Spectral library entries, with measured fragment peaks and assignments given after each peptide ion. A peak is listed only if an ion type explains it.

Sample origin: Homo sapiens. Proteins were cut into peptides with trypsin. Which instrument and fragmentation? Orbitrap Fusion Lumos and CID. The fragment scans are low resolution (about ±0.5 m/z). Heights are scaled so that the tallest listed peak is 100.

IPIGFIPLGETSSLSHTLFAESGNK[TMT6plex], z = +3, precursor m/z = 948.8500
add_peak(528.31, 8) b5+ / add_peak(547.26, 6) y3+ / add_peak(634.39, 13) y4+ / add_peak(641.36, 11) b6+ / add_peak(763.41, 12) y5+ / add_peak(834.51, 14) y6+ / add_peak(876.10, 9) b17++ / add_peak(911.23, 18) y24+++
add_peak(932.63, 10) b18++ / add_peak(981.49, 18) y7+ / add_peak(1006.27, 5) b19++ / add_peak(1102.75, 100) y19++ / add_peak(1106.31, 11) b21++ / add_peak(1149.93, 9) b22++ / add_peak(1159.32, 22) y20++ / add_peak(1195.69, 6) y9+
add_peak(1232.83, 6) y21++ / add_peak(1261.40, 18) y22++ / add_peak(1317.89, 15) y23++
How sure: 99%